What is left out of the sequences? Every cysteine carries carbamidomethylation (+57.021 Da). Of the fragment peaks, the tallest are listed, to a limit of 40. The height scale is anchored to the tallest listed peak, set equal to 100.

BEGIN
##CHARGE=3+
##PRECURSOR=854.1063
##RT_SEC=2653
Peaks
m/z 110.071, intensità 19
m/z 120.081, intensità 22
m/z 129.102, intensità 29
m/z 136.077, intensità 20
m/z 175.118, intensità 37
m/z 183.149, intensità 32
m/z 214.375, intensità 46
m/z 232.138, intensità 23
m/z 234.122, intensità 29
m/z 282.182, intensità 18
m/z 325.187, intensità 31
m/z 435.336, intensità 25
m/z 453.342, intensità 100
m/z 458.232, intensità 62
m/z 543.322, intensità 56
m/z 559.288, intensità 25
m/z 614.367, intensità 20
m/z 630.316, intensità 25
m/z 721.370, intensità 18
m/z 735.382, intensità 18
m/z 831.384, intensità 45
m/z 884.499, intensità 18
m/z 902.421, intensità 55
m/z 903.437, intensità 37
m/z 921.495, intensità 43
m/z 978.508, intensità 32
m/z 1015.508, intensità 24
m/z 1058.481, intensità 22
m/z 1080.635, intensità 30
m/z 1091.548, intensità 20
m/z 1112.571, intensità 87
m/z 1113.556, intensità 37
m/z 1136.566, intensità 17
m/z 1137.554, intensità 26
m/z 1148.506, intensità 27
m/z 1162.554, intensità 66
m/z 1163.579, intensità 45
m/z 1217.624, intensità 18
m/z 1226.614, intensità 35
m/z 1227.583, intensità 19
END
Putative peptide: GVAGDHIATVGLGSVNPIASNATPEGR
Estimated confidence: firm, 99%
Molecular formula: C108H178N34O38
Mass error: -2.8 ppm
Explained intensity: 49%
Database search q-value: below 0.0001
From protein: Peptidoglycan-binding protein ArfA (arfA, P9WIU5)
Location: 289-315
Precursor neutral mass: 2559.297 Da
Stretches of unproven order: G1-A8, T9-V10, G13-V15, S20-N21, P24-E25
Labelled peaks: {"1112.571": "y11", "458.232": "y4", "902.421": "y9", "831.384": "y8", "921.495": "b10", "175.118": "y1", "1226.614": "y12", "978.508": "b11", "325.187": "int. NPI", "129.102": "a2", "559.288": "y5", "630.316": "y6", "1015.508": "y10", "232.138": "y2", "1091.548": "b24-H2O^2", "110.071": "Imm-H", "721.370": "b8", "282.182": "int. PIA", "735.382": "y15^2", "1217.624": "b14-H2O"}

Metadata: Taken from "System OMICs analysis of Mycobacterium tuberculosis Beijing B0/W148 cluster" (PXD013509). Source species: Mycobacterium tuberculosis. Sample conditions: material: cells; medium: Middlebrook 7H9 with OADC; extract: whole-cell lysate, in-gel trypsin digest. The peptides result from digestion with trypsin. Instrument used: Q Exactive.